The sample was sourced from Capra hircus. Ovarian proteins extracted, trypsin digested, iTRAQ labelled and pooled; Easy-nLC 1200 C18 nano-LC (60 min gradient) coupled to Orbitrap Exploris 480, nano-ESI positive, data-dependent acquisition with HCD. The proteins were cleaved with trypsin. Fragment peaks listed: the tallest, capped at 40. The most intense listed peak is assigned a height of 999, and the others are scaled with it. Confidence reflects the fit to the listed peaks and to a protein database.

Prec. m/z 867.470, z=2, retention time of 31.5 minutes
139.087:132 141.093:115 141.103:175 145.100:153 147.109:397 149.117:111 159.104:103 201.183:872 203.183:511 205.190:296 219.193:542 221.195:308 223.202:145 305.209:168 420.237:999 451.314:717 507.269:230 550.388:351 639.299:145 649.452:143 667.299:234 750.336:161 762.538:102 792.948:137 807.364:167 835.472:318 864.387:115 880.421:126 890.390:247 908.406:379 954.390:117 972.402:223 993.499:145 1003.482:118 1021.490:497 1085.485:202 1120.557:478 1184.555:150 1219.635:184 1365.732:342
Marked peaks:
- y(1), 451.314
- y(2), 550.388
- y(3), 649.452
- y(4), 762.538
- b(1), 420.237
- b(2), 507.269
- b(3), 667.299
- b(6), 972.402
- b(7), 1085.485
- b(8), 1184.555
- b(4)-CH4SO, 750.336
- b(6)-CH4SO, 908.406
- b(6)-H2O, 954.390
- b(7)-CH4SO, 1021.490
- b(8)-CH4SO, 1120.557
- a(3), 639.299
- precursor-CH4SO²⁺, 835.472
- whole tag, 305.209
Assignment: [iTRAQ8plex]-DSC[Carbamidomethyl]M[Oxidation]GTLVVK[iTRAQ8plex]
Reliability: 99%
Other contenders: none in contention
PTMs: an iTRAQ 8-plex tag on the N-terminus, carbamidomethylation on C3, oxidation on M4 and an iTRAQ 8-plex tag on K10; Backbone bonds with an ion: 7 of 9; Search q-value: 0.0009; Measured neutral mass: 1732.925 Da; Residues the ladder does not order: M4-T6